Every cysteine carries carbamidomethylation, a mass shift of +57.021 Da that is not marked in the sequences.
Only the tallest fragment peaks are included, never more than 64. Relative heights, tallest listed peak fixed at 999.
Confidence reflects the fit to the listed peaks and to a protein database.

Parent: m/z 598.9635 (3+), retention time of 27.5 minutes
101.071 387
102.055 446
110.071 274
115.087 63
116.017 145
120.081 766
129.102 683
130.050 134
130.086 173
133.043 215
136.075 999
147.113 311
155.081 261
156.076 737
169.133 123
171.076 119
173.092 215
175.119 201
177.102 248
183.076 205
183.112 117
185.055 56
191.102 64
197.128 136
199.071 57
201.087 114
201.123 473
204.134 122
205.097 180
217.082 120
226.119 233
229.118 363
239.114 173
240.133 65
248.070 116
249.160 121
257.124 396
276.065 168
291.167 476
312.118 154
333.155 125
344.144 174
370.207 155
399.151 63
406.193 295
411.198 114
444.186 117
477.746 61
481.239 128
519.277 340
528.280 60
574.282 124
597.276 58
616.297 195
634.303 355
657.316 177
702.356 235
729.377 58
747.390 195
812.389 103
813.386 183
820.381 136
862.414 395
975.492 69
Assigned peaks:
101.071  imm(Q)
102.055  imm(E)
129.102  y(1)-H2O
130.086  y(1)-NH3
136.075  imm(Y)
147.113  y(1)
204.134  y(2)
291.167  y(3)
344.144  internal DLD
406.193  y(4)
411.198  b(4)-H2O
519.277  y(5)
528.280  b(5)
616.297  y(6)-H2O
634.303  y(6)
657.316  b(6)
729.377  y(7)-H2O
747.390  y(7)
820.381  b(7)
862.414  y(8)
975.492  y(9)
Interpretation: GDKQVEYLDLDLDSGK
Probability correct: 99%
Alternatives: nothing close
Mods: none | Precursor error: +0.2 ppm | Taxon: Homo sapiens | Precursor neutral mass: 1793.869 Da

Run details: The sample material stems from Homo sapiens. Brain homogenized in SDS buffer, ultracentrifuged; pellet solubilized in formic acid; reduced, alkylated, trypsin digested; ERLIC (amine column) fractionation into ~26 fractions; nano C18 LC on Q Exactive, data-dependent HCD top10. Enzyme: trypsin. Fragmentation was carried out by HCD.